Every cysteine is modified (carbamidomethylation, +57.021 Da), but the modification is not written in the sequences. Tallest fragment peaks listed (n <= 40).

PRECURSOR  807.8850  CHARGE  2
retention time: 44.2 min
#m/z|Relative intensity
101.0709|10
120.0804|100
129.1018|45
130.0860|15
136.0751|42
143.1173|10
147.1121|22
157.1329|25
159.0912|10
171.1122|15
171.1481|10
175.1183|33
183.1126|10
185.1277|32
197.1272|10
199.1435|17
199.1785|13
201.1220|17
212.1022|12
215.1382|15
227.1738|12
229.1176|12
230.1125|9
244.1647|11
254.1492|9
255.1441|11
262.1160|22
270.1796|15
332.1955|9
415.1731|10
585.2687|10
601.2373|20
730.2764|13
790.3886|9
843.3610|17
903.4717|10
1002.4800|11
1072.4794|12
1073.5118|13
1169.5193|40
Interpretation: LAFNPTQLEGQ(deam)CHV (confident)
Mods: deamidation on Q11; Chemical formula: C70H107N19O23S; Share of listed intensity explained: 48%; Cleavages seen: 9 of 13; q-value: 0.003; Order taken from the database: L1-A2, T6-Q7, G10-Q11, H13-V14
Peaks accounted for: 101.0709: immonium Q, 120.0804: immonium F, 157.1329: a2, 185.1277: b2, 212.1022: int. NP, 230.1125: int. TQ, 255.1441: y2, 262.1160: int. FN, 332.1955: b3, 415.1731: y3, 585.2687: y10++, 601.2373: y5, 730.2764: y6, 843.3610: y7, 1072.4794: y9, 1169.5193: y10

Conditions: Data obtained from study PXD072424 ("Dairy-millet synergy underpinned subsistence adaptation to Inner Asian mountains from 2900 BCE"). Sample details: organism: Homo sapiens; material: dental calculus; extract: EDTA demineralization, FASP tryptic digest. The sample was digested using trypsin. Measured on Q Exactive HF.